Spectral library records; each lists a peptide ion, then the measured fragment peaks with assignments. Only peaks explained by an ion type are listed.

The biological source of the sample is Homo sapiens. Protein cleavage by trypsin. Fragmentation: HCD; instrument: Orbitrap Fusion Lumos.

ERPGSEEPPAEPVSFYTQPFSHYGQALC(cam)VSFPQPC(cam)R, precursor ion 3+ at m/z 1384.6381
	Mz 110.071; RelativeIntensity 21; label H immonium
	Mz 120.080; RelativeIntensity 8; label F immonium
	Mz 136.075; RelativeIntensity 11; label Y immonium
	Mz 175.118; RelativeIntensity 14; label y1
	Mz 266.150; RelativeIntensity 17; label int PPA
	Mz 269.124; RelativeIntensity 29; label b2-NH3
	Mz 286.150; RelativeIntensity 41; label b2
	Mz 395.191; RelativeIntensity 25; label int EPPA
	Mz 415.178; RelativeIntensity 36; label y3-NH3
	Mz 432.202; RelativeIntensity 41; label y3
	Mz 656.304; RelativeIntensity 17; label b6
	Mz 657.314; RelativeIntensity 81; label y5
	Mz 757.347; RelativeIntensity 38; label a7
	Mz 767.328; RelativeIntensity 15; label b7-H2O
	Mz 785.342; RelativeIntensity 100; label b7
	Mz 804.379; RelativeIntensity 37; label y6
	Mz 886.913; RelativeIntensity 13; label b16++
	Mz 891.409; RelativeIntensity 55; label y7
	Mz 910.418; RelativeIntensity 23; label y15++
	Mz 990.483; RelativeIntensity 23; label y8
	Mz 1050.476; RelativeIntensity 21; label b10
	Mz 1076.000; RelativeIntensity 53; label y18++
	Mz 1150.521; RelativeIntensity 32; label y9
	Mz 1161.524; RelativeIntensity 17; label b11-H2O
	Mz 1179.523; RelativeIntensity 85; label b11
	Mz 1263.591; RelativeIntensity 26; label y10
	Mz 1334.641; RelativeIntensity 29; label y11
	Mz 1375.656; RelativeIntensity 21; label b13
	Mz 1519.709; RelativeIntensity 66; label y13
	Mz 1682.764; RelativeIntensity 24; label y14
Chance of being right: 99%

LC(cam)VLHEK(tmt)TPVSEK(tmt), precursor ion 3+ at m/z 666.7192
	Mz 110.071; RelativeIntensity 52; label H immonium
	Mz 230.170; RelativeIntensity 88; label cleaved tag
	Mz 251.149; RelativeIntensity 13; label int LH
	Mz 274.122; RelativeIntensity 71; label b2
	Mz 373.191; RelativeIntensity 49; label b3
	Mz 376.276; RelativeIntensity 34; label y1
	Mz 487.306; RelativeIntensity 12; label y2-H2O
	Mz 505.315; RelativeIntensity 21; label y2
	Mz 555.319; RelativeIntensity 19; label b7++
	Mz 592.351; RelativeIntensity 51; label y3
	Mz 605.841; RelativeIntensity 11; label b8++
	Mz 623.891; RelativeIntensity 35; label y7++
	Mz 629.029; RelativeIntensity 13; label y12+++
	Mz 661.041; RelativeIntensity 26; label precursor-NH3+++
	Mz 679.412; RelativeIntensity 14; label y8-H2O++
	Mz 688.412; RelativeIntensity 72; label y8++
	Mz 691.416; RelativeIntensity 21; label y4
	Mz 756.943; RelativeIntensity 67; label y9++
	Mz 788.472; RelativeIntensity 100; label y5
	Mz 813.484; RelativeIntensity 36; label y10++
	Mz 863.020; RelativeIntensity 16; label y11++
	Mz 889.517; RelativeIntensity 20; label y6
Chance of being right: 99%

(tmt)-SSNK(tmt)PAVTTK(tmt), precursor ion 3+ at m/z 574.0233
	Mz 230.170; RelativeIntensity 100; label cleaved tag
	Mz 376.277; RelativeIntensity 23; label y1
	Mz 438.273; RelativeIntensity 16; label b4++
	Mz 477.324; RelativeIntensity 13; label y2
	Mz 522.318; RelativeIntensity 17; label b6++
	Mz 571.850; RelativeIntensity 12; label b7++
	Mz 578.375; RelativeIntensity 22; label y3
	Mz 659.428; RelativeIntensity 10; label y4-H2O
	Mz 702.428; RelativeIntensity 8; label y9++
	Mz 845.527; RelativeIntensity 32; label y6
Chance of being right: 99%

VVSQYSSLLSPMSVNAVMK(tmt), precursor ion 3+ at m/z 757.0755
	Mz 136.075; RelativeIntensity 6; label Y immonium
	Mz 171.148; RelativeIntensity 14; label a2
	Mz 199.143; RelativeIntensity 9; label b2
	Mz 201.105; RelativeIntensity 9; label int PM-CO
	Mz 216.097; RelativeIntensity 10; label int SQ
	Mz 229.100; RelativeIntensity 6; label int PM
	Mz 230.169; RelativeIntensity 30; label cleaved tag
	Mz 285.154; RelativeIntensity 7; label int VNA
	Mz 298.122; RelativeIntensity 21; label int SPM-H2O
	Mz 301.150; RelativeIntensity 4; label int SVN
	Mz 316.132; RelativeIntensity 10; label int SPM
	Mz 376.275; RelativeIntensity 45; label y1
	Mz 379.162; RelativeIntensity 5; label int SQY
	Mz 507.316; RelativeIntensity 100; label y2
	Mz 529.243; RelativeIntensity 6; label int PMSVN
	Mz 600.282; RelativeIntensity 10; label int PMSVNA
	Mz 606.384; RelativeIntensity 50; label y3
	Mz 677.419; RelativeIntensity 22; label y4
	Mz 774.440; RelativeIntensity 7; label y5-NH3
	Mz 791.463; RelativeIntensity 34; label y5
	Mz 864.445; RelativeIntensity 4; label b8
	Mz 960.533; RelativeIntensity 6; label y7-NH3
	Mz 1046.544; RelativeIntensity 6; label b10-H2O
	Mz 1205.657; RelativeIntensity 5; label y9
Chance of being right: 99%